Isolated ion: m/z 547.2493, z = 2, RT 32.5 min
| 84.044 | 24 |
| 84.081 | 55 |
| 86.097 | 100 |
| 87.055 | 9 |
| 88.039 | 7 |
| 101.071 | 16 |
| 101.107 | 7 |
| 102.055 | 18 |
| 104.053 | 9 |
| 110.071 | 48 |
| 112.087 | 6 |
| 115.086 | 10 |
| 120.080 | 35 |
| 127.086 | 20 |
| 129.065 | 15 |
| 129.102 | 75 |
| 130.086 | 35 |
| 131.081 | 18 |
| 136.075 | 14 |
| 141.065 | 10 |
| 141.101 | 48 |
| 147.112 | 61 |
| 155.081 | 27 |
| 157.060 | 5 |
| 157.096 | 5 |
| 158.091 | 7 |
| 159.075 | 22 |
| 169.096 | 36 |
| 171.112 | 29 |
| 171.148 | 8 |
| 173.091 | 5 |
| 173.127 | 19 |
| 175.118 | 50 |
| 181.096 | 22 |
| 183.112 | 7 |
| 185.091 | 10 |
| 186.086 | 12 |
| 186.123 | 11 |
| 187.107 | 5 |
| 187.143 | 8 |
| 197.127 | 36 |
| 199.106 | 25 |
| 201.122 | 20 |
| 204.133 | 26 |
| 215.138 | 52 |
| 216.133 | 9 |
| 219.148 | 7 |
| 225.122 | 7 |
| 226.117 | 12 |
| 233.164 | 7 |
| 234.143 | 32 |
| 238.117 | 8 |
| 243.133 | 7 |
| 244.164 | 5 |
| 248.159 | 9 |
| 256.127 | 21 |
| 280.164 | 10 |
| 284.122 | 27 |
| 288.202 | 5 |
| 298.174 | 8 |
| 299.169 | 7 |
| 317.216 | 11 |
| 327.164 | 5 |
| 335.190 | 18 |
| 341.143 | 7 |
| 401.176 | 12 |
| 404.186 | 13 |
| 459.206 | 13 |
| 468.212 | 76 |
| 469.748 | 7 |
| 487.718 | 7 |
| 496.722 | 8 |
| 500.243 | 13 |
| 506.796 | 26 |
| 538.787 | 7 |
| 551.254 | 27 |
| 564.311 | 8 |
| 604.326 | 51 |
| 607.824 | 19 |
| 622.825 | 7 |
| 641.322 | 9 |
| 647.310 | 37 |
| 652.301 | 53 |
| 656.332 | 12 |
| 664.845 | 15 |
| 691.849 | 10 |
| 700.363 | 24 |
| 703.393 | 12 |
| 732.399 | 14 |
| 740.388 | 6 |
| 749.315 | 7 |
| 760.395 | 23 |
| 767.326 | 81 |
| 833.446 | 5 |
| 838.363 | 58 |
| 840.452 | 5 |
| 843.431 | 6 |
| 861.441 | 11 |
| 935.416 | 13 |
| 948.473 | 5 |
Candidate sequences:
#1 TGPADTFNDR [0.99]
Theoretical neutral mass: 1092.4836 Da
Share of listed intensity explained: 30%
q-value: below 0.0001
From protein: Leucine--tRNA ligase, cytoplasmic (LARS1, A0A671UWT6)
Position in protein: 796-805
Neutral mass: 1092.484 Da
Stretches of unproven order: N8-D9
What each peak is: y1 +R 175.118; y3 +ND 404.186; y4 +F 551.254; y5 +T 652.301; y6 +D 767.326; y7 +A 838.363; y8 +P 935.416; y8^2+ 468.212; y9^2+ +G 496.722; b2 +TG 159.075; b3 +P 256.127; b4 +A 327.164; y1-17 158.091; y6-18 749.315; y8-18^2+ 459.206; y9-18^2+ 487.718; b2-18 141.065; b3-18 238.117; a2 131.081; a4 299.169; internal GPA 226.117; internal PAD 284.122; internal GPAD 341.143; immonium N 87.055; immonium D 88.039; immonium R-17 112.087; immonium F 120.080
Apparently also in the isolation window: REDVFITSK [z=2] - y1 147.112; y2 234.143; y3 335.190; b3 401.176; b4 500.243; b5 647.310; b6 760.395; b7 861.441; b8 948.473

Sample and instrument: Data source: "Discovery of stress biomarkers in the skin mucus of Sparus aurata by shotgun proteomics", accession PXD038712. The sample derives from Sparus aurata. Conditions of this sample: material: skin mucus; treatment: hypoxia. Protein digestion was performed with trypsin. Measurements were performed with Q Exactive as the instrument.